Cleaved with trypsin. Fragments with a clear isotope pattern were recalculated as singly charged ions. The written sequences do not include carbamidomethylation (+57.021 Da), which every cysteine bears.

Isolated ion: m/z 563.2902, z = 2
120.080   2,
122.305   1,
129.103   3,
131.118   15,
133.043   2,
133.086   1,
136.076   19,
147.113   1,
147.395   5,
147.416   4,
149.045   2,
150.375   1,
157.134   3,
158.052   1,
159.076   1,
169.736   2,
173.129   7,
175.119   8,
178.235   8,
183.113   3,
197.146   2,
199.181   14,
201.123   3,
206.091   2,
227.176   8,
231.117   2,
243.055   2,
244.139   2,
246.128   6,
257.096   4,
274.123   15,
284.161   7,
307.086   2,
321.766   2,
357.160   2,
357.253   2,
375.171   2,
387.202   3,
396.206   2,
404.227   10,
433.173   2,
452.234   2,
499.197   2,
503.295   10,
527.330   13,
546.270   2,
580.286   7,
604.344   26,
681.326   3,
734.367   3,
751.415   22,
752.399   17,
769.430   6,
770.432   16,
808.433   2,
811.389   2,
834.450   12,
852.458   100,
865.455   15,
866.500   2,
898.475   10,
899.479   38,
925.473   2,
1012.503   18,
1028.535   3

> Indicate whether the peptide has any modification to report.
Nope.

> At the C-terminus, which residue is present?
Arginine, i.e. R.

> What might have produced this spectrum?
LCTFTVTQR
Estimated confidence: 99%

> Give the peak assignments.
120.080	F immonium
133.043	C(cam) immonium
173.129	int. TV-CO
175.119	y1
183.113	int. TV-H2O
201.123	int. TV
246.128	a2
274.123	b2
357.160	b3-H2O
375.171	b3
387.202	y3-NH3
404.227	y3
503.295	y4
604.344	y5
751.415	y6
834.450	y7-H2O
852.458	y7
1012.503	y8

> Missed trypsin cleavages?
No site was missed.